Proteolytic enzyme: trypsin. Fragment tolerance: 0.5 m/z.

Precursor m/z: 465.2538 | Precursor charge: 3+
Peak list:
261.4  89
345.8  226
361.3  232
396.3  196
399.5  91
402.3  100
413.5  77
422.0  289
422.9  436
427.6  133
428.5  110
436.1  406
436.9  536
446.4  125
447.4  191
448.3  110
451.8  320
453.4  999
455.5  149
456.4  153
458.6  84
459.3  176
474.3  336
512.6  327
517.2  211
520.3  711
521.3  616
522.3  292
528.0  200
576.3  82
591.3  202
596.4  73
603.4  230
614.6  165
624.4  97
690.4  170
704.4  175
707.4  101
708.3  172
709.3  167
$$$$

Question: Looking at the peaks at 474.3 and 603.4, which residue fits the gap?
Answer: Observed 129.1, residue mass 129.0, matched to glutamate (E).

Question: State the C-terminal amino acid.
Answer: Residue: arginine (R).

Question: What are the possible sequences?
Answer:
* KYGIELSEIWR (very strong, 99%)

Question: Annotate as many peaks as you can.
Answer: y2 (361.3) | y3 (474.3) | y4 (603.4) | y5 (690.4) | y5++ (345.8) | y6++ (402.3) | b5 (591.3) | b6 (704.4) | b7++ (396.3) | b9++ (517.2) | b8-H2O++ (451.8) | prec-H2O+++ (459.3)

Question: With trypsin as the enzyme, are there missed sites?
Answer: The missed-cleavage count is 1, with no cut after K1.

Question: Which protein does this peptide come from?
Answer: Mitochondria-eating protein C-terminal domain-containing protein (CGI_10011344, K1Q868), residues 878 to 888; it is shared, with other genes numbering 2.

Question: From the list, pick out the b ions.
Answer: b5, b6, b7 and b9.

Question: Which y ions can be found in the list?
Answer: y2, y3, y4, y5 and y6.